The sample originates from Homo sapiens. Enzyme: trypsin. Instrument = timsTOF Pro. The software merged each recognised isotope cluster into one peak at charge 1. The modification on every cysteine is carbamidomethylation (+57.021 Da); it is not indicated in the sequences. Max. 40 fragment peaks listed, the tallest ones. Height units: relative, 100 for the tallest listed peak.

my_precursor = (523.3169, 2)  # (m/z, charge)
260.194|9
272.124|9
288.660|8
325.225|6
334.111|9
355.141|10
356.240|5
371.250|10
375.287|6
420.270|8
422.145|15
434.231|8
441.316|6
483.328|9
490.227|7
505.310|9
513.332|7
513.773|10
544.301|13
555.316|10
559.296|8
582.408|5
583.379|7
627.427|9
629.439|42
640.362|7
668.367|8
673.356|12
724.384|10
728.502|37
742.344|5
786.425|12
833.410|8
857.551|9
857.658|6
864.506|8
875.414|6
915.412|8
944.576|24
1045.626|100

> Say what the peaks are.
{"y2": 260.194, "y5": 629.439, "y6": 728.502, "y7": 857.551, "y8": 944.576, "b6": 673.356, "b7": 786.425, "y4-H2O": 483.328, "y6-NH3++": 356.240, "y7-H2O++": 420.270, "prec": 1045.626}

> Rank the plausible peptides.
{"TSEVKQLIK": "confident"}

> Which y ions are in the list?
y2, y5, y6, y7 and y8.

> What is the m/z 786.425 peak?
Identity of m/z 786.425: b7 - the first 7 residues (TSEVKQL), charge 1+.

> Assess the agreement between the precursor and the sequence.
Compared with the calculated m/z (523.3162), the error amounts to +1.3 ppm.